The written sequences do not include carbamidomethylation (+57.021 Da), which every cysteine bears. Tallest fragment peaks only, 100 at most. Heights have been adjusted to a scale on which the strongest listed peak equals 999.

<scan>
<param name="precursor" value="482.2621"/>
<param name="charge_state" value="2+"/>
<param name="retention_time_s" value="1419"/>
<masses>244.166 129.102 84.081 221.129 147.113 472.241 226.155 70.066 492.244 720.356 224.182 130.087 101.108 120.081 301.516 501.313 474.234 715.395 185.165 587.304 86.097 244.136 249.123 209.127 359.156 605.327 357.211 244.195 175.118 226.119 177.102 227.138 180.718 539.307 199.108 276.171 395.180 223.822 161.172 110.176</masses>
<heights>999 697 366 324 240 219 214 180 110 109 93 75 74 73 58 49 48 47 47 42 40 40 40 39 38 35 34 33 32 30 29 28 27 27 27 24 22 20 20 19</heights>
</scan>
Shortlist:
- TFKDIDPK [0.99]
Elemental formula: C44H70N10O14
Calculated monoisotopic mass: 962.5073 Da
Matched intensity: 86%
Backbone bonds with an ion: 6 of 7
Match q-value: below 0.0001
Protein: ABC transporter substrate-binding protein (OGH68_23870, A0ABY6IDD0)
Taxon: Streptomyces peucetius
Measured neutral mass: 962.510 Da
Peak labels:
  70.066 P immonium
  84.081 K-NH3 immonium
  86.097 L/I immonium
  101.108 K immonium
  120.081 F immonium
  129.102 y1-H2O
  130.087 y1-NH3
  147.113 y1
  221.129 a2
  226.155 y2-H2O
  227.138 y2-NH3
  244.166 y2
  249.123 b2
  276.171 int FK
  357.211 int KDI
  472.241 int KDID
  474.234 b4-H2O
  492.244 b4
  587.304 y5
  605.327 b5
  715.395 y6
  720.356 b6

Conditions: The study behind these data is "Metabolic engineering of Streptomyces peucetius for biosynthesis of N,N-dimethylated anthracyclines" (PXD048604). The origin of the sample is Streptomyces peucetius subsp. caesius. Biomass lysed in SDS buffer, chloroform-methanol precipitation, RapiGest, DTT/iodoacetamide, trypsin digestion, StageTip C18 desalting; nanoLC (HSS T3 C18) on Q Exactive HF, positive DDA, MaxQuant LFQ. The protein sample was treated with trypsin for digestion. Fragmentation was carried out by HCD, with Q Exactive HF as the instrument.